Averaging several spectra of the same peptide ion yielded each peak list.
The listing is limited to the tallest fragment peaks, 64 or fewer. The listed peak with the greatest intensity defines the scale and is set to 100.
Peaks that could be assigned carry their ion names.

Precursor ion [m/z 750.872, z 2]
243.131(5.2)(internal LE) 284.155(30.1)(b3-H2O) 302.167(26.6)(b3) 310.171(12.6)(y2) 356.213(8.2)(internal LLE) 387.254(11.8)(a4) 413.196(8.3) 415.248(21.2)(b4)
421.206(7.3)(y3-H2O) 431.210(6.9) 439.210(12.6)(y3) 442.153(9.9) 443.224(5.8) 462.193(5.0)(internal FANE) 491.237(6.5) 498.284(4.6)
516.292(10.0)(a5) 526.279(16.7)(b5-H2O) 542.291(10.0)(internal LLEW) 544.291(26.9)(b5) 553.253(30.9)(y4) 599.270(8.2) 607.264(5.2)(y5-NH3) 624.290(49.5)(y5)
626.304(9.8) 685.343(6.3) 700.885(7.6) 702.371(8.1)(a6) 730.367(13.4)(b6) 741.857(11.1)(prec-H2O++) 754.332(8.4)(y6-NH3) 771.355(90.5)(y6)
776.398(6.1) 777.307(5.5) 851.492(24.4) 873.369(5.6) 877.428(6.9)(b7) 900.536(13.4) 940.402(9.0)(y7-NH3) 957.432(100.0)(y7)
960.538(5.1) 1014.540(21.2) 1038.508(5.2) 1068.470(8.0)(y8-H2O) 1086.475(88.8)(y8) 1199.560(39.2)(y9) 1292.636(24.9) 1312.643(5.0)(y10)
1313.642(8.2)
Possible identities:
1. TSLLEWFANEYK, 99%
Modified residues: none; Elemental formula: C71H101N15O21; Calculated mass: 1499.7296 Da; Share of listed intensity explained: 78%; Backbone bonds with an ion: 9 of 11

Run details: The biological material was derived from Zea mays. The spectra were recorded with CID fragmentation.